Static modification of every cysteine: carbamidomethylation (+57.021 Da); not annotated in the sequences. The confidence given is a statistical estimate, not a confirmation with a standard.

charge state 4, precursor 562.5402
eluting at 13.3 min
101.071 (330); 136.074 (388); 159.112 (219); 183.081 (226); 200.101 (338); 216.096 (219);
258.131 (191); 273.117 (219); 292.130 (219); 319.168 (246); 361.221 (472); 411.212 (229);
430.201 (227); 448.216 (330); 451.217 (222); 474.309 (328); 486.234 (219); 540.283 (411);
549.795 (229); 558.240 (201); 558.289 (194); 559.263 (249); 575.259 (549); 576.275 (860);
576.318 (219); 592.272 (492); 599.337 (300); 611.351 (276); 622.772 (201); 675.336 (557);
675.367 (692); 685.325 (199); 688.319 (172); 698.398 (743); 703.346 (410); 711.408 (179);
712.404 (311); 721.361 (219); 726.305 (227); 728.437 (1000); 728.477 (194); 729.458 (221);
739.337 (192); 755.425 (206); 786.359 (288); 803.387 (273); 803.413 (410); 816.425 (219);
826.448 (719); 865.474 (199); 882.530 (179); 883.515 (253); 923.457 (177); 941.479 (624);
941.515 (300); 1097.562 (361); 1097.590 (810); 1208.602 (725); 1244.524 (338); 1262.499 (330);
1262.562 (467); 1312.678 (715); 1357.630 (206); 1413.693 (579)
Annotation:
y3: 361.221
y4: 474.309
y5: 611.351
y6: 698.398
y7: 826.448
y8: 941.479
y10: 1097.562
y12: 1312.678
y13: 1413.693
b2: 200.101
b6: 558.289
b7: 721.361
y8-H2O: 923.457
y11-NH3: 1208.602
b6-H2O: 540.283
b7-H2O: 703.346
b8-H2O: 816.425
internal-SQG: 273.117
imm Q: 101.071
imm Y: 136.074
Putative IDs:
* AQSVATYLTSQGVDQSHLSVR, confident
Mods: none; Formula: C95H155N29O34; Monoisotopic mass: 2246.1291 Da; Error: +1.1 ppm; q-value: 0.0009; Residues whose order the peaks leave open: A1-Q2, S3-T6, S10-Q11, G12-V13, S19-R21

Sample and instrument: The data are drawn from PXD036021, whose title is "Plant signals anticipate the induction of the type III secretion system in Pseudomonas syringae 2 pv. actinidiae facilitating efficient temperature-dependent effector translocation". Sample species: Pseudomonas syringae. The protein sample was treated with trypsin for digestion. Spectrometer: TripleTOF 5600.